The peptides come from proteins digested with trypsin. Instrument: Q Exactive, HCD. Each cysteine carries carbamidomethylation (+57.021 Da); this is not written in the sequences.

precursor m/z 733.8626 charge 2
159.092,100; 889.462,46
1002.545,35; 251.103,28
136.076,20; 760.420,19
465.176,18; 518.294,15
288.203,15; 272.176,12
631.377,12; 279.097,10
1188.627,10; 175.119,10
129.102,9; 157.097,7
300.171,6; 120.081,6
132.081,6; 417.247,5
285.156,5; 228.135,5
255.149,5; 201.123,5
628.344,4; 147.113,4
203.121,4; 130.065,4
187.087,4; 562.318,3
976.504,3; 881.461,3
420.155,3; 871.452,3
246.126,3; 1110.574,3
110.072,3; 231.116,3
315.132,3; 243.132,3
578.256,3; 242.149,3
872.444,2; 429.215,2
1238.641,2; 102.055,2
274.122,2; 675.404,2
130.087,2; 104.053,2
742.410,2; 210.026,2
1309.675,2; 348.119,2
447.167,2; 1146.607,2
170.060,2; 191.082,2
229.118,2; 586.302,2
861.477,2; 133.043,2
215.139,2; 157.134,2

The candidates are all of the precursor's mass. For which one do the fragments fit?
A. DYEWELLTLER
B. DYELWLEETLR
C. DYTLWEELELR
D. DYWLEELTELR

D = DYWLEELTELR.

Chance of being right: 0.99
Assignments: immonium W at 159.092, y7 at 889.462, y8 at 1002.545, a2 at 251.103, immonium Y at 136.076, y6 at 760.420, b3 at 465.176, y4 at 518.294, y2 at 288.203, WL-CO internal at 272.176, y5 at 631.377, b2 at 279.097, y9 at 1188.627, y1 at 175.119, WL internal at 300.171, y3 at 417.247, y7-H2O at 871.452, LE internal at 243.132, b4 at 578.256, y7-NH3 at 872.444, WLE internal at 429.215, immonium E at 102.055, y6-H2O at 742.410, b3-H2O at 447.167, y9-NH3++ at 586.302, LT internal at 215.139